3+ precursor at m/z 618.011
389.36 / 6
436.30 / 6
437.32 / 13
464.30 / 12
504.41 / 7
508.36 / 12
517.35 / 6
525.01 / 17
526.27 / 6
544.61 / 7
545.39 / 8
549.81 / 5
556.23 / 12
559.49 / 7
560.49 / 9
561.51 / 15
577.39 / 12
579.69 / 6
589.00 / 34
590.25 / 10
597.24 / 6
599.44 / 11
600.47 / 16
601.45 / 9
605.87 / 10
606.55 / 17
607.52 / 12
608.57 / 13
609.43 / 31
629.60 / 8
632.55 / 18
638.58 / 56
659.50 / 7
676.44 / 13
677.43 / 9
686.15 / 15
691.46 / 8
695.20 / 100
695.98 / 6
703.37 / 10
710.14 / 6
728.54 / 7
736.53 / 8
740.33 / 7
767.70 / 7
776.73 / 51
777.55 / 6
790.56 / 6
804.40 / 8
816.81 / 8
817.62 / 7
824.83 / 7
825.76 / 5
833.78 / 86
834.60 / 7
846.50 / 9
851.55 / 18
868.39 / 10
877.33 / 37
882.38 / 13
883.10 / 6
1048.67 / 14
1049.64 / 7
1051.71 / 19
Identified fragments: 561.51 y5+; 632.55 y6+ +A; 703.37 y7+ +A; 589.00 y11++; 638.58 y12++ +V; 695.20 y13++ +I; 776.73 y14++ +Y; 833.78 y15++ +N; 556.23 y15+++; 877.33 y16++ +S; 464.30 b4+; 577.39 b5+ +I; 676.44 b6+ +V; 686.15 y13-H2O++; 659.50 b6-NH3+; 436.30 a4+; 525.01 y10++ or b9++; 804.40 y8+ or b7+; 1048.67 y10+ or b9+
Best hit: VSNYIVKPFTAATLAEK
How sure: secure
Modifications: none
Molecular formula: C86H138N20O25
Calculated monoisotopic mass: 1851.0142 Da
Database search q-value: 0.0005

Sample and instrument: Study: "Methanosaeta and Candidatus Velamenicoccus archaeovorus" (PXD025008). Recorded for this sample: run type: fraction series; organism: Methanosaeta and Candidatus Velamenicoccus archaeovorus (enrichment culture); material: cells; medium: methanogenic medium with limonene as carbon source; fraction: gel slice 10. The protein sample was treated with trypsin for digestion. MS instrument: LTQ Orbitrap Velos | fragmentation: CID. Fragment tolerance: 0.5 m/z.